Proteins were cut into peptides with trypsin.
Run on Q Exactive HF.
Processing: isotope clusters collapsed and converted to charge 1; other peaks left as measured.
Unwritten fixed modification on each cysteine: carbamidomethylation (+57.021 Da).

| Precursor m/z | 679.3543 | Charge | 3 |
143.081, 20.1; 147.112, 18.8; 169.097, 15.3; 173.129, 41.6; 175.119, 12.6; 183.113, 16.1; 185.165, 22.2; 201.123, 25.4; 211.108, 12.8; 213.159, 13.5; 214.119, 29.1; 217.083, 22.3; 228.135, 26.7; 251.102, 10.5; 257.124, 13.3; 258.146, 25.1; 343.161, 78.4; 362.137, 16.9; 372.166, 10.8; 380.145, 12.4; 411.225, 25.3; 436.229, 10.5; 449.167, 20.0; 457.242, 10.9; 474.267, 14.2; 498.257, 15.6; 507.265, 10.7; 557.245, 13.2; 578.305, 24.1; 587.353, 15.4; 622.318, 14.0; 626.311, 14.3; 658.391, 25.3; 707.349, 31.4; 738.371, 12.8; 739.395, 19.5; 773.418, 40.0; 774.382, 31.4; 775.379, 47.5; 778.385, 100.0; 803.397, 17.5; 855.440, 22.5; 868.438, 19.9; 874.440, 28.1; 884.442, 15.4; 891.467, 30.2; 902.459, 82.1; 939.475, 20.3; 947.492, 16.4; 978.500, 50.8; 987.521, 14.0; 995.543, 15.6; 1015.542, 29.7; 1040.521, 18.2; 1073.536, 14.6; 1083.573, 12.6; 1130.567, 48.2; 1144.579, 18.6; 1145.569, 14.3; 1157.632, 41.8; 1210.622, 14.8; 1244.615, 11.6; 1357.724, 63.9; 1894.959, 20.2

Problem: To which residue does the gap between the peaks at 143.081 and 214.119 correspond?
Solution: The residue matching the gap of 71.038 is alanine (A), residue mass 71.037.

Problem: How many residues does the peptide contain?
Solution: 19 amino acid residues.

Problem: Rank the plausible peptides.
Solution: AAALSFHQGLTAELQSTYK
Reliability: 99%

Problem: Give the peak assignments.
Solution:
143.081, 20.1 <b2>; 147.112, 18.8 <y1>; 169.097, 15.3 <none>; 173.129, 41.6 <none>; 175.119, 12.6 <none>; 183.113, 16.1 <none>; 185.165, 22.2 <none>; 201.123, 25.4 <none>; 211.108, 12.8 <none>; 213.159, 13.5 <none>; 214.119, 29.1 <b3>; 217.083, 22.3 <none>; 228.135, 26.7 <none>; 251.102, 10.5 <none>; 257.124, 13.3 <none>; 258.146, 25.1 <none>; 343.161, 78.4 <none>; 362.137, 16.9 <none>; 372.166, 10.8 <internal SFH>; 380.145, 12.4 <none>; 411.225, 25.3 <y3>; 436.229, 10.5 <internal HQGL>; 449.167, 20.0 <none>; 457.242, 10.9 <none>; 474.267, 14.2 <none>; 498.257, 15.6 <y4>; 507.265, 10.7 <none>; 557.245, 13.2 <none>; 578.305, 24.1 <none>; 587.353, 15.4 <none>; 622.318, 14.0 <none>; 626.311, 14.3 <y5>; 658.391, 25.3 <none>; 707.349, 31.4 <none>; 738.371, 12.8 <y13 2+>; 739.395, 19.5 <y6>; 773.418, 40.0 <none>; 774.382, 31.4 <none>; 775.379, 47.5 <none>; 778.385, 100.0 <none>; 803.397, 17.5 <y14-NH3 2+>; 855.440, 22.5 <y15 2+>; 868.438, 19.9 <y7>; 874.440, 28.1 <none>; 884.442, 15.4 <none>; 891.467, 30.2 <none>; 902.459, 82.1 <none>; 939.475, 20.3 <y8>; 947.492, 16.4 <y17 2+>; 978.500, 50.8 <b10-H2O>; 987.521, 14.0 <none>; 995.543, 15.6 <none>; 1015.542, 29.7 <none>; 1040.521, 18.2 <y9>; 1073.536, 14.6 <none>; 1083.573, 12.6 <none>; 1130.567, 48.2 <none>; 1144.579, 18.6 <none>; 1145.569, 14.3 <none>; 1157.632, 41.8 <none>; 1210.622, 14.8 <y11>; 1244.615, 11.6 <none>; 1357.724, 63.9 <none>; 1894.959, 20.2 <none>

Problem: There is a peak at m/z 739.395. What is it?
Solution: m/z 739.395 is labelled y6, which refers to the last 6 residues (LQSTYK), charge 1+.

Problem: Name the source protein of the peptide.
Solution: Short-chain dehydrogenase/reductase 3 (SMACR_00403, A0A8S8ZT42), residues 238 to 256.

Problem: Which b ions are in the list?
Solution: b2 and b3.